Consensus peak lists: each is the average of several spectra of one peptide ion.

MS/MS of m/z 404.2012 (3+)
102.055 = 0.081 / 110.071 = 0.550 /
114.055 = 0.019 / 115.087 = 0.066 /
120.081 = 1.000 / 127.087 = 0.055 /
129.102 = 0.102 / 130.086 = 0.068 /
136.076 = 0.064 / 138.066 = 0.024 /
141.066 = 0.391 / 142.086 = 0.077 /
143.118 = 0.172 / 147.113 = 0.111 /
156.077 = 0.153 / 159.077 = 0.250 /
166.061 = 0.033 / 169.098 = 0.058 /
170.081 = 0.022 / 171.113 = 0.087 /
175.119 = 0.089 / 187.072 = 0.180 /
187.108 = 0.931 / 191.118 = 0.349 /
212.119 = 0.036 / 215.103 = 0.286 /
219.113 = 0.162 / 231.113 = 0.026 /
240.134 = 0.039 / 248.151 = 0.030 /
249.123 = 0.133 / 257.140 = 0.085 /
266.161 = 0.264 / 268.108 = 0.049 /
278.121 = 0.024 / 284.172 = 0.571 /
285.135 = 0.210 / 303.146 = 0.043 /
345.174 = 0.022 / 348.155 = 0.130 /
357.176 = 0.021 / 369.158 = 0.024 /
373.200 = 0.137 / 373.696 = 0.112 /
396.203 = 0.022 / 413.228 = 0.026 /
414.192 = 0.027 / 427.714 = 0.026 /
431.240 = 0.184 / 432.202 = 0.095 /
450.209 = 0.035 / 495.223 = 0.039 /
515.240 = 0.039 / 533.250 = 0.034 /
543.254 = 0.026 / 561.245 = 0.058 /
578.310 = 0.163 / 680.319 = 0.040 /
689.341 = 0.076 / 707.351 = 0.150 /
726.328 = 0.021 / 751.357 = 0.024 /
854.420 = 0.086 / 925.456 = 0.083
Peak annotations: 147.113: y1 +K, 284.172: y2 +H, 431.240: y3 +F, 578.310: y4 +F, 707.351: y5 +E, 854.420: y6 +F, 427.714: y6^2+, 925.456: y7 +A, 187.072: b2 +AD, 357.176: b4 +VA, 129.102: y1-H2O, 130.086: y1-NH3, 266.161: y2-H2O, 413.228: y3-H2O, 689.341: y5-H2O, 345.174: y5-H2O^2+, 159.077: a2, 143.118: int VA-CO, 171.113: int VA, 187.108: int DV-CO, 191.118: int AF-CO, 215.103: int DV, 219.113: int AF, 257.140: int FH-CO, 285.135: int FH, 348.155: int AFE, 432.202: int FFH, 495.223: int AFEF, 561.245: int EFFH, 102.055: immonium E, 110.071: immonium H, 120.081: immonium F
ID: ADVAFEFFHK 0.99
PTMs: none | Elemental formula: C59H79N13O15 | From protein: Xylose isomerase (xylA, P00944) | Protein positions: 83-92 | Organism: Escherichia coli

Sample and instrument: The specimen is from Escherichia coli. Fragmentation | HCD.